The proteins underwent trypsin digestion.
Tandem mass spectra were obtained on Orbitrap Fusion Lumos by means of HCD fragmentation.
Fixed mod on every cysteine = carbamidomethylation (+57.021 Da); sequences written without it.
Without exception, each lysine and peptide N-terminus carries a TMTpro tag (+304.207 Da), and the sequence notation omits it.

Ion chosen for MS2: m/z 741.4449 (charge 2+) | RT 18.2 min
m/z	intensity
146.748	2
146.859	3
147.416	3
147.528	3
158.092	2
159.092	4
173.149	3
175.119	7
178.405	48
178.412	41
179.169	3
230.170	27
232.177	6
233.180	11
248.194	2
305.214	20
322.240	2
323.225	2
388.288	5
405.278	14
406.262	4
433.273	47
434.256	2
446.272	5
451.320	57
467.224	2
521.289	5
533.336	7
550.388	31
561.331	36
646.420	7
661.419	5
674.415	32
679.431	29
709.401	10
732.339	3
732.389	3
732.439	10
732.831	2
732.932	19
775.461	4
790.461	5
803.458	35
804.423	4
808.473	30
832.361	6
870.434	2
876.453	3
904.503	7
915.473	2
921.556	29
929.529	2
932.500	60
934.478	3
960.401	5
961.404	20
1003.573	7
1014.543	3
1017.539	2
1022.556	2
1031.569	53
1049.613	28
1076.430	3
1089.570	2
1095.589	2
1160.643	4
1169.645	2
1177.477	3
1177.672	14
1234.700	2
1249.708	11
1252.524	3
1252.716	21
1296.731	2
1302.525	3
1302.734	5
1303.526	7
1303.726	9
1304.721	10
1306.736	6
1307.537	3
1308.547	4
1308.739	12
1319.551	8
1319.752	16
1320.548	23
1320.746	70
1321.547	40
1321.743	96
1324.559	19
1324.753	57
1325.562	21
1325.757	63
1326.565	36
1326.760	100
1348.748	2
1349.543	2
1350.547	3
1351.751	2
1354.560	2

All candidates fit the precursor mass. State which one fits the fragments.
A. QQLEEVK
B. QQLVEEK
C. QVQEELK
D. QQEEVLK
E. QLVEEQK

Final answer: A, QQLEEVK.

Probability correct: 0.99
Assignments:
- 451.320: y1 +K
- 550.388: y2 +V
- 679.431: y3 +E
- 808.473: y4 +E
- 921.556: y5 +L
- 1049.613: y6 +Q
- 433.273: b1 +Q
- 561.331: b2 +Q
- 674.415: b3 +L
- 803.458: b4 +E
- 932.500: b5 +E
- 1031.569: b6 +V
- 661.419: y3-18
- 790.461: y4-18
- 915.473: b5-17
- 1014.543: b6-17
- 405.278: a1
- 533.336: a2
- 646.420: a3
- 775.461: a4
- 904.503: a5
- 1003.573: a6
- 732.439: precursor-18(2+)
- 732.932: precursor-17(2+)
- 305.214: whole tag